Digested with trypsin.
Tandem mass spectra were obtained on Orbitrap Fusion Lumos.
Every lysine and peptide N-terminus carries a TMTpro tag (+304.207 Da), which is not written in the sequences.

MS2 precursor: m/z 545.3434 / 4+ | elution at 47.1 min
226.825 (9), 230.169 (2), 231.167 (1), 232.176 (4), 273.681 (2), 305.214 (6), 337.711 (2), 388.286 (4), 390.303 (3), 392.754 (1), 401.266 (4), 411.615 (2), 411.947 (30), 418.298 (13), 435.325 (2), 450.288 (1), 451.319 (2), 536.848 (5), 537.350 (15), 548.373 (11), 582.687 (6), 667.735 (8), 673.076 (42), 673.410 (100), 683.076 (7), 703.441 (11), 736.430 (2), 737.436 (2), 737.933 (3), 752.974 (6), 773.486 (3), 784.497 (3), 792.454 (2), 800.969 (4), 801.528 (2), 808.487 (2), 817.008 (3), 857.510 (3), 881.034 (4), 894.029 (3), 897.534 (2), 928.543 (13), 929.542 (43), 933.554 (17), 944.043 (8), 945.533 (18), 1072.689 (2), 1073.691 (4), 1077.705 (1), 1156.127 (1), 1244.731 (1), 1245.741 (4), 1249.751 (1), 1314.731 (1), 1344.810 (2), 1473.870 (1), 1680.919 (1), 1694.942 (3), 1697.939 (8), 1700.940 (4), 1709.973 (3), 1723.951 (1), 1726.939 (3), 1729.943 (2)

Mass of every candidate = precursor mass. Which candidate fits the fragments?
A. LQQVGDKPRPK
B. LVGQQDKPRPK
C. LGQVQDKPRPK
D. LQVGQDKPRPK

Candidate A, LQQVGDKPRPK.

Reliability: near certain, 99%
Assignments: 451.32 = y1 | 548.37 = y2 | 801.53 = y4 | 401.27 = y4^2 | 411.95 = y5^3 | 450.29 = y6^3 | 703.44 = y7^2 | 752.97 = y8^2 | 817.01 = y9^2 | 881.03 = y10^2 | 418.30 = b1 | 773.49 = b4 | 945.53 = b6 | 784.50 = y4-NH3 | 392.75 = y4-NH3^2 | 808.49 = y9-NH3^2 | 390.30 = a1 | 305.21 = tag ion